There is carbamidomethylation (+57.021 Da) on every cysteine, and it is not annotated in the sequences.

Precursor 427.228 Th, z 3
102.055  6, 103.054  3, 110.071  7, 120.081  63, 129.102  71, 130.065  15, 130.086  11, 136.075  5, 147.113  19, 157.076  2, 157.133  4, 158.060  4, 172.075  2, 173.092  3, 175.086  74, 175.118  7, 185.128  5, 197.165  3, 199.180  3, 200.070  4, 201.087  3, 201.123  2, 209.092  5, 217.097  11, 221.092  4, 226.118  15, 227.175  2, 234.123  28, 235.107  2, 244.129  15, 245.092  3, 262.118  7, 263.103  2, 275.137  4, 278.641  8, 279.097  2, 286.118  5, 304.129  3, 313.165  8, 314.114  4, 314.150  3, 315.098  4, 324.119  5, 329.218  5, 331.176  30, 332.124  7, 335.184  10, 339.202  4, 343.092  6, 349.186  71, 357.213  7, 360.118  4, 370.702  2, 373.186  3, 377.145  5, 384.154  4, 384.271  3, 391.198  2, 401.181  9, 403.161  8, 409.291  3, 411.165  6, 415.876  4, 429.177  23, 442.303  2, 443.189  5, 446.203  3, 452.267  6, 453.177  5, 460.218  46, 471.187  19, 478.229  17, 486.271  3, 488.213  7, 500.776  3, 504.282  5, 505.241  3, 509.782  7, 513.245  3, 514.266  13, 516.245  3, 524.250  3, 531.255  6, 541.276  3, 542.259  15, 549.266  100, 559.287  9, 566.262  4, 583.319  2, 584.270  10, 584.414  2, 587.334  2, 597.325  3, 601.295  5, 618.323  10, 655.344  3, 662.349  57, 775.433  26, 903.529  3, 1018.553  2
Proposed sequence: NFDKILAEW(+15.99)K (confidence 0.75); else something unlisted (confidence 0.25)
Annotated peaks: y4 = 549.27, y2 = 349.19, y1-H2O = 129.10, imm(F) = 120.08, y5 = 662.35, y3-H2O = 460.22, y2-H2O = 331.18, a2 = 234.12, y6 = 775.43, y1 = 147.11, y3 = 478.23, int DK = 244.13, y1-NH3 = 130.09, b5 = 618.32, int AEW(+15.99) = 403.16, int DKI = 357.21, int EW(+15.99) = 332.12, y8^2 = 509.78, b2 = 262.12, b4-NH3 = 488.21, y7^2 = 452.27, y4-H2O = 531.26, imm(E) = 102.06, b3 = 377.15, int LA = 185.13, b5-NH3 = 601.30, int FDKI = 504.28, b3-NH3 = 360.12, int LA-CO = 157.13, int EW(+15.99)-H2O = 314.11, y4^2 = 275.14, int LAEW(+15.99) = 516.25, int AE-CO = 173.09, b4 = 505.24, b2-NH3 = 245.09, y7 = 903.53, int AE = 201.09, y8-H2O^2 = 500.78, int IL-CO = 199.18, int EW(+15.99)-CO = 304.13, int IL = 227.18, int FDK = 391.20, y9^2 = 583.32, y8 = 1018.55, int FD = 263.10, int FD-CO = 235.11

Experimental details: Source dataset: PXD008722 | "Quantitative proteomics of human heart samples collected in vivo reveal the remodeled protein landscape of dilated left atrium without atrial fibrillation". The origin of the sample is Homo sapiens. Conditions of this sample: material: right atrium biopsy; clinical group: mitral valve regurgitation; fraction: 5. Enzyme: trypsin. Spectra were recorded on Q Exactive using HCD fragmentation.